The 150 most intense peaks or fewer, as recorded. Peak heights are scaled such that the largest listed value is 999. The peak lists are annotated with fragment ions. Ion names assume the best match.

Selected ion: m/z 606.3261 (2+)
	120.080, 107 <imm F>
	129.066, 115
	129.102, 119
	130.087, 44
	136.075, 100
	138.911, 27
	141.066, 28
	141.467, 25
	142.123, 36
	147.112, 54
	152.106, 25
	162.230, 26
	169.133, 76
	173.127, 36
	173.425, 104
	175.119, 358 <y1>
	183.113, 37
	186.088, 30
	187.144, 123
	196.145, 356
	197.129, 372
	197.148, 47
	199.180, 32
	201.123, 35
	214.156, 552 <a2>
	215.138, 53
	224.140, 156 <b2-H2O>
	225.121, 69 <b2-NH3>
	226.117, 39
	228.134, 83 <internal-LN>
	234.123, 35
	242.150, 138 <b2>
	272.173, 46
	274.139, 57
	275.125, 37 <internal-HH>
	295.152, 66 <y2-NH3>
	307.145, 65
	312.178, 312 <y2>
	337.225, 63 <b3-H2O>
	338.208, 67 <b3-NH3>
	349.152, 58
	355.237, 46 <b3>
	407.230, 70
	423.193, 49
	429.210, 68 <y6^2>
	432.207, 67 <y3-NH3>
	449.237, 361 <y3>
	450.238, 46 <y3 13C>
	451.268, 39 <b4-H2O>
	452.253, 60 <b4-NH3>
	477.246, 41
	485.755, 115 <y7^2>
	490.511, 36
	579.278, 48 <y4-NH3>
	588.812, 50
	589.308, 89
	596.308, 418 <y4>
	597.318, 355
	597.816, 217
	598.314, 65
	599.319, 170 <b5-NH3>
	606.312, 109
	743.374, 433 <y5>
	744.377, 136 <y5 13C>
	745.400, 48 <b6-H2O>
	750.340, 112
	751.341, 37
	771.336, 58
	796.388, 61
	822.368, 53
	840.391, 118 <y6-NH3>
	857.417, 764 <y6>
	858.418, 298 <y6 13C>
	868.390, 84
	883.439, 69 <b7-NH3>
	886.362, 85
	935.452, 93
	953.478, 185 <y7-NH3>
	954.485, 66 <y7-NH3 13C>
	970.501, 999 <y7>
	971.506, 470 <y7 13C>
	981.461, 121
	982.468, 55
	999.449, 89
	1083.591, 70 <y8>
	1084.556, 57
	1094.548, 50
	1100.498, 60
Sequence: QILNFFHHR
Probability correct: 0.99
Modified residues: none
Theoretical neutral mass: 1210.6360 Da
Error: +1.4 ppm
Cleavages seen: 8 of 8
Taxon: Homo sapiens
Neutral mass: 1210.638 Da

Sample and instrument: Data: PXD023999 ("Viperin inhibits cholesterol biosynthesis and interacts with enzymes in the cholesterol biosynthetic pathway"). Taxon: Homo sapiens. Recorded for this sample: strain: HEK293T; material: cells; genotype: 3x-FLAG-viperin overexpression; treatment: anti-FLAG pull-down; extract: anti-FLAG immunoprecipitation. Digestion enzyme: trypsin. Run on Orbitrap Fusion, fragmented with HCD.